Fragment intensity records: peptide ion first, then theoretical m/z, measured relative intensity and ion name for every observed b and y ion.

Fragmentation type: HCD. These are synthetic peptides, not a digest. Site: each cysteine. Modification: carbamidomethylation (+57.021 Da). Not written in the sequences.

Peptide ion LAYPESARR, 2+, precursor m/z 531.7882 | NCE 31
* 175.119:27 "y1"
* 185.128:26 "b2"
* 245.148:6 "y4^2"
* 309.670:1 "y5^2"
* 331.220:1 "y2"
* 348.192:8 "b3"
* 358.196:100 "y6^2"
* 439.728:78 "y7^2"
* 445.245:1 "b4"
* 475.246:24 "y8^2"
* 489.289:12 "y4"
* 574.287:1 "b5"
* 618.332:6 "y5"
* 715.385:60 "y6"
* 878.448:8 "y7"
* 888.457:10 "b8"
* 949.485:4 "y8"

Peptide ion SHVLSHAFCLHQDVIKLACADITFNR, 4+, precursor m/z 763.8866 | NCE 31
* 175.119:9 "y1"
* 225.098:100 "b2"
* 289.162:3 "y2"
* 324.167:60 "b3"
* 366.693:4 "b7^2"
* 383.198:2 "y6^2"
* 436.230:7 "y3"
* 437.251:12 "b4"
* 440.227:2 "b8^2"
* 511.574:4 "b13^3"
* 520.243:6 "b9^2"
* 524.283:10 "b5"
* 537.278:22 "y4"
* 634.328:6 "y16^3"
* 645.314:7 "b11^2"
* 650.362:18 "y5"
* 661.342:5 "b6"
* 662.684:4 "b17^3"
* 686.363:7 "b18^3"
* 709.343:4 "b12^2"
* 711.382:7 "y12^2"
* 725.366:4 "y18^3"
* 732.379:9 "b7"
* 765.389:36 "y6"
* 766.857:15 "b13^2"
* 774.389:5 "y19^3"
* 801.728:4 "b21^3"
* 816.391:18 "b14^2"
* 818.430:6 "y14^2"
* 836.426:25 "y7"
* 839.423:3 "b22^3"
* 843.755:6 "y21^3"
* 872.765:9 "y22^3"
* 872.933:11 "b15^2"
* 873.105:16 "b23^3"
* 879.447:4 "b8"
* 882.459:12 "y15^2"
* 910.460:16 "y23^3"
* 943.483:15 "y24^3"
* 950.989:7 "y16^2"
* 996.457:30 "y8"
* 1007.531:4 "y17^2"
* 1067.494:26 "y9"
* 1152.562:4 "b10"
* 1161.080:4 "y19^2"
* 1180.578:14 "y10"
* 1196.599:5 "y20^2"
* 1308.644:9 "y22^2"
* 1308.673:9 "y11"

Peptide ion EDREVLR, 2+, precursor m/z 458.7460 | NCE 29
* 175.119:100 "y1"
* 288.203:29 "y2"
* 336.711:79 "y5^2"
* 387.271:11 "y3"
* 394.225:71 "y6^2"
* 516.314:10 "y4"
* 629.289:24 "b5"
* 742.373:33 "b6"

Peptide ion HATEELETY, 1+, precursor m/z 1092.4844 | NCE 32
* 182.081:3 "y1"
* 209.103:100 "b2"
* 283.129:4 "y2"
* 310.151:22 "b3"
* 412.171:1 "y3"
* 439.194:26 "b4"
* 568.236:58 "b5"
* 681.320:38 "b6"
* 810.363:29 "b7"
* 884.388:1 "y7"
* 911.411:10 "b8"

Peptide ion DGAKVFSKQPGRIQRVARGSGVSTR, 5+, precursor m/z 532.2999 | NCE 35
* 173.056:54 "b2"
* 175.119:100 "y1"
* 244.093:10 "b3"
* 276.167:7 "y2"
* 363.199:17 "y3"
* 372.188:8 "b4"
* 382.555:1 "y11^3"
* 410.225:3 "y8^2"
* 445.744:5 "y9^2"
* 462.261:7 "b13^3"
* 462.267:7 "y4"
* 462.936:2 "y13^3"
* 471.256:21 "b5"
* 481.259:6 "b9^2"
* 495.278:14 "y10^2"
* 533.977:3 "y15^3"
* 556.981:2 "b15^3"
* 566.327:80 "y16^3"
* 573.329:35 "y11^2"
* 609.014:25 "y17^3"
* 618.325:6 "b6"
* 637.358:4 "y12^2"
* 651.712:10 "y18^3"
* 663.342:5 "y7"
* 680.723:29 "y19^3"
* 729.745:25 "y20^3"
* 762.768:11 "y21^3"
* 833.452:3 "b8"

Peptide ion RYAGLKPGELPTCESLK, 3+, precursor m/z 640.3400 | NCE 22
* 147.113:10 "y1"
* 260.197:4 "y2"
* 345.208:3 "b6^2"
* 347.229:9 "y3"
* 391.209:3 "b3"
* 393.735:11 "b7^2"
* 417.705:8 "y7^2"
* 422.245:4 "b8^2"
* 448.230:2 "b4"
* 486.767:16 "b9^2"
* 543.309:76 "b10^2"
* 561.314:31 "b5"
* 591.835:2 "b11^2"
* 615.805:100 "y11^2"
* 642.359:7 "b12^2"
* 679.853:4 "y12^2"
* 689.409:65 "b6"
* 722.374:3 "b13^2"
* 786.896:14 "b14^2"
* 830.412:10 "b15^2"
* 834.403:69 "y7"
* 881.956:5 "y16^2"
* 886.954:13 "b16^2"
* 947.487:10 "y8"
* 1133.551:6 "y10"
* 1230.604:10 "y11"

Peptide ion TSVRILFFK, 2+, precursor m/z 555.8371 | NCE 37
* 147.113:72 "y1"
* 189.087:7 "b2"
* 222.632:1 "b4^2"
* 279.174:4 "b5^2"
* 288.155:1 "b3"
* 294.181:47 "y2"
* 335.716:4 "b6^2"
* 409.250:1 "b7^2"
* 441.250:13 "y3"
* 444.257:27 "b4"
* 461.797:2 "y7^2"
* 505.313:3 "y8^2"
* 554.334:3 "y4"
* 557.341:23 "b5"
* 667.418:3 "y5"
* 670.425:67 "b6"
* 817.493:100 "b7"
* 823.519:4 "y6"
* 922.587:6 "y7"
* 964.561:20 "b8"
* 1009.619:5 "y8"

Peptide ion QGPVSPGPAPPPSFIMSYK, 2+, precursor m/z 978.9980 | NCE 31
* 147.113:5 "y1"
* 186.087:4 "b2"
* 283.140:6 "b3"
* 310.176:7 "y2"
* 382.208:7 "b4"
* 397.208:9 "y3"
* 469.241:8 "b5"
* 528.249:7 "y4"
* 535.273:4 "y9^2"
* 583.799:19 "y10^2"
* 619.318:1 "y11^2"
* 623.315:2 "b7"
* 641.333:5 "y5"
* 667.844:1 "y12^2"
* 696.355:1 "y13^2"
* 744.881:17 "y14^2"
* 788.397:12 "y15^2"
* 788.401:12 "y6"
* 791.405:8 "b9"
* 875.433:2 "y7"
* 886.458:2 "y17^2"
* 888.457:1 "b10"
* 914.969:1 "y18^2"
* 972.486:11 "y8"
* 985.510:1 "b11"
* 1069.539:27 "y9"
* 1082.563:1 "b12"
* 1166.591:100 "y10"
* 1237.629:4 "y11"
* 1316.663:3 "b14"
* 1334.681:9 "y12"
* 1391.703:11 "y13"
* 1429.747:2 "b15"
* 1488.755:53 "y14"
* 1575.788:8 "y15"

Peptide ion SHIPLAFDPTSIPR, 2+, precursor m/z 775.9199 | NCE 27
* 175.119:1 "y1"
* 225.098:71 "b2"
* 272.172:3 "y2"
* 338.182:100 "b3"
* 385.256:1 "y3"
* 435.235:1 "b4"
* 548.319:1 "b5"
* 607.332:8 "y11^2"
* 619.356:3 "b6"
* 663.874:7 "y12^2"
* 670.388:26 "y6"
* 732.404:1 "y13^2"
* 766.425:1 "b7"
* 785.415:3 "y7"
* 881.452:4 "b8"
* 932.484:5 "y8"
* 1003.521:5 "y9"
* 1116.605:2 "y10"
* 1213.658:98 "y11"
* 1279.668:1 "b12"
* 1326.742:7 "y12"